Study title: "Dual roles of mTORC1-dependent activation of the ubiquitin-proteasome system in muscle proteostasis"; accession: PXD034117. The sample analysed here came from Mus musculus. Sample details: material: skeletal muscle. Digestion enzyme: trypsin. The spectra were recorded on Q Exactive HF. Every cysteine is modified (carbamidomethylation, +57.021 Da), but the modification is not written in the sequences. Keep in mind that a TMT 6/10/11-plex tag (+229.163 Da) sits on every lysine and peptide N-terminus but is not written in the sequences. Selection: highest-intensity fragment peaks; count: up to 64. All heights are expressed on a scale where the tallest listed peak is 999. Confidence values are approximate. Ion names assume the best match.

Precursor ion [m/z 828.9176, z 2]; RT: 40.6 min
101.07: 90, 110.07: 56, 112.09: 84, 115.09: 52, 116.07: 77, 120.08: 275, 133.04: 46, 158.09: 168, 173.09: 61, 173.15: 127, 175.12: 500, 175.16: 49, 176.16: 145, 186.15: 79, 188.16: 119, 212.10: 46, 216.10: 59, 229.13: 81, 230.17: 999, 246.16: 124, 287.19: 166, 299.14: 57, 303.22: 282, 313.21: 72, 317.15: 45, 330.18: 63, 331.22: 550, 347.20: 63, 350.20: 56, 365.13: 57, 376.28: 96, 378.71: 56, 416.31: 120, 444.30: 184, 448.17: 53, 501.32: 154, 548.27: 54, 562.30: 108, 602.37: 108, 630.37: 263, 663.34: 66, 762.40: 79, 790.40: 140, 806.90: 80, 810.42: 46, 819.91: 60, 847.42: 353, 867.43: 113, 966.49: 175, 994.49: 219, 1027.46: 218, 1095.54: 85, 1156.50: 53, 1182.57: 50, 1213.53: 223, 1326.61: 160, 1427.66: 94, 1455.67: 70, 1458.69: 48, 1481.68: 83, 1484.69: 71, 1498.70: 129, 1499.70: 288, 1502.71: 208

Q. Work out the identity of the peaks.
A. y1+ 175.12, y2+ 246.16, y3+ 347.20, y5+ 562.30, y6+ 663.34, y7+ 810.42, y8+ 867.43, y9+ 1027.46, y10+ 1156.50, y11+ 1213.53, y12+ 1326.61, b1+ 331.22, b2+ 444.30, b3+ 501.32, b4+ 630.37, b5+ 790.40, b6+ 847.42, b7+ 994.49, b8+ 1095.54, b9+ 1182.57, y1-NH3+ 158.09, y2-NH3+ 229.13, y3-NH3+ 330.18, a1+ 303.22, a2+ 416.31, a4+ 602.37, a5+ 762.40, a7+ 966.49, p-H2O++ 819.91, int TA 173.09, int SQ 216.10, int TSQ-H2O 299.14, int TSQ 317.15, int CGF 365.13, immonium Q 101.07, immonium R-NH3 112.09, immonium F 120.08, immonium C(cam) 133.04, tag ion 230.17

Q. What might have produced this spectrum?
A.
1. TLGECGFTSQTAR, confident

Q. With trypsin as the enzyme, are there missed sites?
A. Count: 0.

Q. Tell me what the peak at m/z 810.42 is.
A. That peak, m/z 810.42, is y7+: the last 7 residues (FTSQTAR), charge 1+.